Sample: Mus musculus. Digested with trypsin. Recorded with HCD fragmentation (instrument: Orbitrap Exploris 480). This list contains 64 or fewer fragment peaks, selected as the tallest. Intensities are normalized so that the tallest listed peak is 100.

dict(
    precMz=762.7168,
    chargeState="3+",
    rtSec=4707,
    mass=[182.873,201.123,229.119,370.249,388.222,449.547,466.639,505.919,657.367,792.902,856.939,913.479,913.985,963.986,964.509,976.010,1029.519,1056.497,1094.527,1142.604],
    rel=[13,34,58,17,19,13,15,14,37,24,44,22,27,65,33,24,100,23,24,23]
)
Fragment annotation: y6 (657.367), y15(2+) (856.939), y16(2+) (913.479), y17(2+) (963.986), b2 (229.119), b9 (1029.519), a2 (201.123), y16(2+) isotope (913.985)
Best hit: VEMTLEVLNEREADERPAGK
How sure: 0.90
Formula: C95H160N28O35S
Theoretical neutral mass: 2285.1322 Da
Mass error: -1.6 ppm
Backbone bonds with an ion: 6 of 19
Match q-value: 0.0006
Order not shown by the fragments: V1-E2, E6-N9, E10-D14, E15-K20